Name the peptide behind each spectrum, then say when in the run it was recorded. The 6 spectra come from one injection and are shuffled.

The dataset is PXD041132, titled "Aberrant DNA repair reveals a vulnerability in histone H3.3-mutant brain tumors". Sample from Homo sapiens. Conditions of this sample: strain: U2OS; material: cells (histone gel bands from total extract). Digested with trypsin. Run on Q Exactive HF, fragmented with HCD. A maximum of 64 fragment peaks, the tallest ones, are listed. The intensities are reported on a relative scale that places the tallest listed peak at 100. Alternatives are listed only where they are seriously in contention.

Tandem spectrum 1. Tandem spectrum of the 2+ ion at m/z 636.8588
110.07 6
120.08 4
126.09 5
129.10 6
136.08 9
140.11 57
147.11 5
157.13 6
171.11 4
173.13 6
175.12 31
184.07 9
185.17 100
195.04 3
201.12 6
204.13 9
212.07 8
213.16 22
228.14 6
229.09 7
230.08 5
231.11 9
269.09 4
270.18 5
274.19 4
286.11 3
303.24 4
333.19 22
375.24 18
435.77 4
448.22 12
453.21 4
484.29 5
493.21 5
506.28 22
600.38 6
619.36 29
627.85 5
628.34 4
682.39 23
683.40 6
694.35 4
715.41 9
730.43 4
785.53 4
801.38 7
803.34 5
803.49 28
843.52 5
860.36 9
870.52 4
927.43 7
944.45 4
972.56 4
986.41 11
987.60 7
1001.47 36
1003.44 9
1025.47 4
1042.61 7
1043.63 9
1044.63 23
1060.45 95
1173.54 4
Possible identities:
- NNGK[Propionyl]K[Propionyl]LMTVR 90%
Fragment matches:
110.07 6 ?
120.08 4 ?
126.09 5 ?
129.10 6 ?
136.08 9 ?
140.11 57 ?
147.11 5 ?
157.13 6 ?
171.11 4 ?
173.13 6 ?
175.12 31 y1
184.07 9 ?
185.17 100 ?
195.04 3 ?
201.12 6 ?
204.13 9 ?
212.07 8 b2-17
213.16 22 ?
228.14 6 ?
229.09 7 b2
230.08 5 ?
231.11 9 ?
269.09 4 b3-17
270.18 5 ?
274.19 4 y2
286.11 3 b3
303.24 4 ?
333.19 22 ?
375.24 18 y3
435.77 4 ?
448.22 12 ?
453.21 4 b4-17
484.29 5 ?
493.21 5 ?
506.28 22 y4
600.38 6 ?
619.36 29 y5
627.85 5 precursor-18^2
628.34 4 precursor-17^2
682.39 23 ?
683.40 6 ?
694.35 4 ?
715.41 9 ?
730.43 4 ?
785.53 4 ?
801.38 7 ?
803.34 5 ?
803.49 28 y6
843.52 5 ?
860.36 9 ?
870.52 4 ?
927.43 7 ?
944.45 4 ?
972.56 4 ?
986.41 11 ?
987.60 7 y7
1001.47 36 ?
1003.44 9 ?
1025.47 4 ?
1042.61 7 ?
1043.63 9 ?
1044.63 23 y8
1060.45 95 ?
1173.54 4 ?
RT (min): 47.4

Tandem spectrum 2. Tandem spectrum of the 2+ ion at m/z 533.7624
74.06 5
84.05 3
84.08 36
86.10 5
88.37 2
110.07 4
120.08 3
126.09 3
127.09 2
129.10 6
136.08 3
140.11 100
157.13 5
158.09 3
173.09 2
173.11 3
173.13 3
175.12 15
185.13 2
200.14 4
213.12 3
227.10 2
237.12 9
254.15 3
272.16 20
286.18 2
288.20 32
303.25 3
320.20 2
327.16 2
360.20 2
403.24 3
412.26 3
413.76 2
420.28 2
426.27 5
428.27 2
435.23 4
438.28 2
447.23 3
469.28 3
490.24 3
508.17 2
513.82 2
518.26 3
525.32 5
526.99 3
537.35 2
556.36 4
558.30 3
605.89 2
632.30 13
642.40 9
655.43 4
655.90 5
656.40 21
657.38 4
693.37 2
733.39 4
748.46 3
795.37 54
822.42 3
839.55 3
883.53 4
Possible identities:
- SK[Propionyl]YNDDIR 90%
Fragment matches:
74.06 5 ?
84.05 3 ?
84.08 36 ?
86.10 5 imm L/I
88.37 2 ?
110.07 4 ?
120.08 3 ?
126.09 3 ?
127.09 2 ?
129.10 6 ?
136.08 3 imm Y
140.11 100 ?
157.13 5 ?
158.09 3 y1-17
173.09 2 ?
173.11 3 ?
173.13 3 ?
175.12 15 y1
185.13 2 ?
200.14 4 ?
213.12 3 ?
227.10 2 ?
237.12 9 ?
254.15 3 b2-18
272.16 20 b2
286.18 2 ?
288.20 32 y2
303.25 3 ?
320.20 2 ?
327.16 2 ?
360.20 2 ?
403.24 3 y3
412.26 3 ?
413.76 2 ?
420.28 2 ?
426.27 5 ?
428.27 2 ?
435.23 4 b3
438.28 2 ?
447.23 3 ?
469.28 3 ?
490.24 3 y7^2
508.17 2 int(YNDD)
513.82 2 ?
518.26 3 y4
525.32 5 ?
526.99 3 ?
537.35 2 ?
556.36 4 ?
558.30 3 ?
605.89 2 ?
632.30 13 y5
642.40 9 ?
655.43 4 ?
655.90 5 ?
656.40 21 ?
657.38 4 ?
693.37 2 ?
733.39 4 ?
748.46 3 ?
795.37 54 y6
822.42 3 ?
839.55 3 ?
883.53 4 ?
RT (min): 37.2

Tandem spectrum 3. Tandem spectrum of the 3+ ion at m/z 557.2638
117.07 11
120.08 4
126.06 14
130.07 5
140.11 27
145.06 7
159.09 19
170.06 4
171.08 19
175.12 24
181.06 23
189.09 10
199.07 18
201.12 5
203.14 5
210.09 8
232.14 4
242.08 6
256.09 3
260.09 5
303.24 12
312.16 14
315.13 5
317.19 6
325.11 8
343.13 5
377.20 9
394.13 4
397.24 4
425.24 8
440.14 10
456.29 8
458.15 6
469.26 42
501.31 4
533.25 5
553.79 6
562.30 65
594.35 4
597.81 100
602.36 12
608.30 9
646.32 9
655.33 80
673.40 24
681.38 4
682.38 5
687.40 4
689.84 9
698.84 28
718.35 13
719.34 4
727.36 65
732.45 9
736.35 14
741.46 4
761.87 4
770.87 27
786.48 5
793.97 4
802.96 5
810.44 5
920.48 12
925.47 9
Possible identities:
- ESGSDAWK[Propionyl]QYMRR 90%
Fragment matches:
117.07 11 int(SG-28)
120.08 4 ?
126.06 14 ?
130.07 5 ?
140.11 27 ?
145.06 7 int(SG)
159.09 19 imm W
170.06 4 ?
171.08 19 ?
175.12 24 y1
181.06 23 ?
189.09 10 a2
199.07 18 b2-18
201.12 5 ?
203.14 5 ?
210.09 8 ?
232.14 4 ?
242.08 6 int(GSD-18)
256.09 3 b3-18
260.09 5 int(GSD)
303.24 12 ?
312.16 14 ?
315.13 5 ?
317.19 6 ?
325.11 8 ?
343.13 5 b4-18
377.20 9 y5^2
394.13 4 ?
397.24 4 ?
425.24 8 ?
440.14 10 ?
456.29 8 ?
458.15 6 b5-18
469.26 42 y6^2
501.31 4 ?
533.25 5 ?
553.79 6 y7-17^2
562.30 65 y7^2
594.35 4 ?
597.81 100 y8^2
602.36 12 ?
608.30 9 y4-17
646.32 9 y9-18^2
655.33 80 y9^2
673.40 24 ?
681.38 4 ?
682.38 5 ?
687.40 4 ?
689.84 9 y10-18^2
698.84 28 y10^2
718.35 13 y11-18^2
719.34 4 ?
727.36 65 y11^2
732.45 9 ?
736.35 14 y5-17
741.46 4 ?
761.87 4 y12-18^2
770.87 27 y12^2
786.48 5 ?
793.97 4 ?
802.96 5 ?
810.44 5 ?
920.48 12 y6-17
925.47 9 ?
RT (min): 50.0

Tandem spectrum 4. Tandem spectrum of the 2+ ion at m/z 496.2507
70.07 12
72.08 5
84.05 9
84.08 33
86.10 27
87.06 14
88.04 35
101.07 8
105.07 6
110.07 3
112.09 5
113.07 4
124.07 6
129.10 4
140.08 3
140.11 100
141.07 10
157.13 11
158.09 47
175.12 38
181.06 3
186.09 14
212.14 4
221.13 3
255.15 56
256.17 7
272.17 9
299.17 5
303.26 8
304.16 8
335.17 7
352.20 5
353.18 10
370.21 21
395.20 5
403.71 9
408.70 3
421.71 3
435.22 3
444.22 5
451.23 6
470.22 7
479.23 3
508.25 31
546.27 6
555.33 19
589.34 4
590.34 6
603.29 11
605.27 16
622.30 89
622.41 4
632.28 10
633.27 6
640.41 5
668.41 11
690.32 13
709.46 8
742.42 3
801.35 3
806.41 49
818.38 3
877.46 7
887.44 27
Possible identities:
- NAK[Propionyl]NGFER 90%
Fragment matches:
70.07 12 ?
72.08 5 ?
84.05 9 imm E-18
84.08 33 ?
86.10 27 ?
87.06 14 a1
88.04 35 ?
101.07 8 ?
105.07 6 ?
110.07 3 ?
112.09 5 imm R-17
113.07 4 ?
124.07 6 ?
129.10 4 ?
140.08 3 ?
140.11 100 ?
141.07 10 ?
157.13 11 ?
158.09 47 a2
175.12 38 y1
181.06 3 ?
186.09 14 b2
212.14 4 ?
221.13 3 ?
255.15 56 ?
256.17 7 int(AK[Propionyl])
272.17 9 ?
299.17 5 int(K[Propionyl]N)
303.26 8 ?
304.16 8 y2
335.17 7 ?
352.20 5 b3-18
353.18 10 b3-17
370.21 21 b3
395.20 5 y6-17^2
403.71 9 y6^2
408.70 3 ?
421.71 3 ?
435.22 3 ?
444.22 5 ?
451.23 6 y3
470.22 7 ?
479.23 3 ?
508.25 31 y4
546.27 6 ?
555.33 19 ?
589.34 4 ?
590.34 6 ?
603.29 11 ?
605.27 16 y5-17
622.30 89 y5
622.41 4 ?
632.28 10 ?
633.27 6 ?
640.41 5 ?
668.41 11 ?
690.32 13 ?
709.46 8 ?
742.42 3 ?
801.35 3 ?
806.41 49 y6
818.38 3 ?
877.46 7 y7
887.44 27 ?
RT (min): 34.9

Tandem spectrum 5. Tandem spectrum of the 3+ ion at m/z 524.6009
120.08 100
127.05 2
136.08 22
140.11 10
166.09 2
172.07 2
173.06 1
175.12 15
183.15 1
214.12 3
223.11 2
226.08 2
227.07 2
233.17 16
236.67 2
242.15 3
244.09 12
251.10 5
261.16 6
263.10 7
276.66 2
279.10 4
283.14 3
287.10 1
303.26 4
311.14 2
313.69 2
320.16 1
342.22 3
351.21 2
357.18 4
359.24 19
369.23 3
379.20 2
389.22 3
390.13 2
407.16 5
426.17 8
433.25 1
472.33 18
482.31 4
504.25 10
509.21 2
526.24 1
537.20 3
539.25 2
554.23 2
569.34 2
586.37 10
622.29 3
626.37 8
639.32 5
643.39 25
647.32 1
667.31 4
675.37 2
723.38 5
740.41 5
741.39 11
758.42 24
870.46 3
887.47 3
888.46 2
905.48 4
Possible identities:
- FLQDYFDGNLK[Propionyl]R 90%
Fragment matches:
120.08 100 imm F
127.05 2 ?
136.08 22 imm Y
140.11 10 ?
166.09 2 ?
172.07 2 int(GN)
173.06 1 int(DG)
175.12 15 y1
183.15 1 ?
214.12 3 ?
223.11 2 ?
226.08 2 ?
227.07 2 ?
233.17 16 a2
236.67 2 y3^2
242.15 3 int(LQ)
244.09 12 int(QD)
251.10 5 int(DY-28)
261.16 6 b2
263.10 7 int(FD)
276.66 2 ?
279.10 4 int(DY)
283.14 3 int(YF-28)
287.10 1 int(DGN)
303.26 4 ?
311.14 2 int(YF)
313.69 2 y5-17^2
320.16 1 ?
342.22 3 y2-17
351.21 2 ?
357.18 4 int(LQD)
359.24 19 y2
369.23 3 ?
379.20 2 ?
389.22 3 b3
390.13 2 ?
407.16 5 int(QDY)
426.17 8 int(DYF)
433.25 1 ?
472.33 18 y3
482.31 4 ?
504.25 10 b4
509.21 2 ?
526.24 1 ?
537.20 3 ?
539.25 2 ?
554.23 2 int(QDYF)
569.34 2 y4-17
586.37 10 y4
622.29 3 ?
626.37 8 y5-17
639.32 5 a5
643.39 25 y5
647.32 1 y10-18^2
667.31 4 b5
675.37 2 ?
723.38 5 ?
740.41 5 y6-18
741.39 11 y6-17
758.42 24 y6
870.46 3 ?
887.47 3 y7-18
888.46 2 y7-17
905.48 4 y7
RT (min): 58.9

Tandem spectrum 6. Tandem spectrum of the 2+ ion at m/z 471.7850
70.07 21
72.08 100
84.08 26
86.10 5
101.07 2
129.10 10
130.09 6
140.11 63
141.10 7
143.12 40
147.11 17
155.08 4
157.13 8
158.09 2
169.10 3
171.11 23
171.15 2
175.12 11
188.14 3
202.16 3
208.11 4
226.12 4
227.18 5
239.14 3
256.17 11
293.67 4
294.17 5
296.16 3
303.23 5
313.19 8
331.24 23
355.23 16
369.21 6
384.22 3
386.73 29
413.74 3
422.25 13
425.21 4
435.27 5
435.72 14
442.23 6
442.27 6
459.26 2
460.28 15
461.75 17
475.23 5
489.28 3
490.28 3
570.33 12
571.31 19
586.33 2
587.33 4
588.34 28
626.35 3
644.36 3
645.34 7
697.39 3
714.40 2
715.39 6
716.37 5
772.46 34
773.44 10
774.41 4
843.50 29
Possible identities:
- VAK[Propionyl]QEK[Propionyl]K 90%
Fragment matches:
70.07 21 ?
72.08 100 imm V
84.08 26 imm K-17
86.10 5 ?
101.07 2 imm Q
129.10 10 y1-18
130.09 6 y1-17
140.11 63 ?
141.10 7 ?
143.12 40 a2
147.11 17 y1
155.08 4 ?
157.13 8 ?
158.09 2 ?
169.10 3 ?
171.11 23 b2
171.15 2 ?
175.12 11 ?
188.14 3 ?
202.16 3 ?
208.11 4 ?
226.12 4 ?
227.18 5 ?
239.14 3 ?
256.17 11 int(AK[Propionyl])
293.67 4 ?
294.17 5 ?
296.16 3 ?
303.23 5 ?
313.19 8 int(K[Propionyl]Q)
331.24 23 y2
355.23 16 b3
369.21 6 ?
384.22 3 int(AK[Propionyl]Q)
386.73 29 y5^2
413.74 3 y6-17^2
422.25 13 y6^2
425.21 4 ?
435.27 5 ?
435.72 14 ?
442.23 6 int(K[Propionyl]QE)
442.27 6 y3-18
459.26 2 ?
460.28 15 y3
461.75 17 ?
475.23 5 ?
489.28 3 ?
490.28 3 ?
570.33 12 y4-18
571.31 19 y4-17
586.33 2 ?
587.33 4 ?
588.34 28 y4
626.35 3 int(K[Propionyl]QEK[Propionyl])
644.36 3 ?
645.34 7 ?
697.39 3 ?
714.40 2 ?
715.39 6 ?
716.37 5 ?
772.46 34 y5
773.44 10 ?
774.41 4 ?
843.50 29 y6
RT (min): 30.0